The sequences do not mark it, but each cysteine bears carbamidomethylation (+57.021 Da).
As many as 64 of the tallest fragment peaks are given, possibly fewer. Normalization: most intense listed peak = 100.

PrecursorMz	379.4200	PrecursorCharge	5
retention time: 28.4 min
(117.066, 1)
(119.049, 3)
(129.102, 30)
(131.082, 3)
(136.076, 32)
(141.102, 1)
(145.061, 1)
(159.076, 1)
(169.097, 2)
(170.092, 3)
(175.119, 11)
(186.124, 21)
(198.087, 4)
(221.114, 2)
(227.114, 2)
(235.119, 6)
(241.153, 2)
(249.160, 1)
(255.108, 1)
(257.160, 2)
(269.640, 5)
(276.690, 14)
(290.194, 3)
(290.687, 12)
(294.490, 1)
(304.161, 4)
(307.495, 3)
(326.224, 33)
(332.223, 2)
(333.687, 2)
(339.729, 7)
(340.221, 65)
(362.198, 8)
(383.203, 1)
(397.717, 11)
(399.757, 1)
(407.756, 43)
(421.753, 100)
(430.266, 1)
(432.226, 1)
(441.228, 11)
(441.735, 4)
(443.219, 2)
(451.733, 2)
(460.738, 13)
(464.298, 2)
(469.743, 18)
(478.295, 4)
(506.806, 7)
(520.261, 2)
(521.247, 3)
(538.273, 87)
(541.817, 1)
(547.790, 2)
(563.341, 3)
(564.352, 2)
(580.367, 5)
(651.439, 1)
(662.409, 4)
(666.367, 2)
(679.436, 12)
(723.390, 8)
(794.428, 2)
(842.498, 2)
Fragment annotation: 175.12 (y(1)) | 304.16 (y(2)) | 221.11 (y(3)++) | 538.27 (y(4)) | 269.64 (y(4)++) | 666.37 (y(5)) | 333.69 (y(5)++) | 723.39 (y(6)) | 362.20 (y(6)++) | 794.43 (y(7)) | 397.72 (y(7)++) | 294.49 (y(8)+++) | 469.74 (y(9)++) | 241.15 (b(4)++) | 580.37 (b(5)) | 290.69 (b(5)++) | 679.44 (b(6)) | 340.22 (b(6)++) | 842.50 (b(7)) | 421.75 (b(7)++) | 478.30 (b(8)++) | 506.81 (b(9)++) | 520.26 (y(4)-H2O) | 521.25 (y(4)-NH3) | 432.23 (y(8)-H2O++) | 460.74 (y(9)-H2O++) | 563.34 (b(5)-NH3) | 662.41 (b(6)-NH3) | 651.44 (a(6)) | 117.07 (internal GS-CO) | 131.08 (internal SA-CO) | 141.10 (internal PA-CO) | 145.06 (internal GS) | 159.08 (internal SA) | 169.10 (internal PA) | 186.12 (internal GK) | 235.12 (internal PH) | 257.16 (internal AGK) | 136.08 (immonium Y)
Candidates, best first:
1. RRPAVVYIGSAGKPHER [probable, 90%]
Modifications: none | Calculated mass: 1892.0493 Da | Precursor error: +7.5 ppm | Explained intensity: 72% | Cleavages seen: 13 of 16 | Organism: Homo sapiens | Observed mass: 1892.064 Da

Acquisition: The material is from Homo sapiens. Fragmentation: HCD.